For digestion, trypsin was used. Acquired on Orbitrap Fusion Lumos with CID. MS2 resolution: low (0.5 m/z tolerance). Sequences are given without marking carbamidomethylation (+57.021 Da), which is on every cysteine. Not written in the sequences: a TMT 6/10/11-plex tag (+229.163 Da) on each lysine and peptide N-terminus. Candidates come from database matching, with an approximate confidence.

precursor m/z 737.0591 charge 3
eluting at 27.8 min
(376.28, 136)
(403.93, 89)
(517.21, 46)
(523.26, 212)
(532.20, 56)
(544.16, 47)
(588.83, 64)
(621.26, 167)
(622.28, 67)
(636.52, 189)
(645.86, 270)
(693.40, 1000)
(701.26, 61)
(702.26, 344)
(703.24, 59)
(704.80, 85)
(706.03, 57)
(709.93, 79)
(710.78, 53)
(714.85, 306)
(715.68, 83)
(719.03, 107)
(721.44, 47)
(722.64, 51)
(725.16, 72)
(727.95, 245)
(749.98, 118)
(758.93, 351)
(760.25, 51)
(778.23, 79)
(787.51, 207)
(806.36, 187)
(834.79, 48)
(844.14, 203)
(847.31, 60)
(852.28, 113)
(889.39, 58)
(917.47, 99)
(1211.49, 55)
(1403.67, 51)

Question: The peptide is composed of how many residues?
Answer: The peptide has 22 residues.

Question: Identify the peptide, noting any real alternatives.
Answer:
  SSGAGGGGSGGSGAGGLIGLM[Oxidation]K (confidence 0.99)

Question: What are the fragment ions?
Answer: y1 at 376.28, y5^2 or b2 at 403.93, y8^2 at 517.21, y2 at 523.26, b4 at 532.20, b13-H2O^2 at 544.16, b14^2 at 588.83, y3 or b16-H2O^2 at 636.52, b16^2 at 645.86, y4 at 693.40, b17^2 at 702.26, y14^2 at 725.16, b18-H2O^2 at 749.98, b18^2 at 758.93, b8 at 760.25, b19-H2O^2 at 778.23, b19^2 at 787.51, y5 at 806.36, b20-H2O^2 at 834.79, b20^2 at 844.14, b9 at 847.31, b21^2 at 917.47, b17 at 1403.67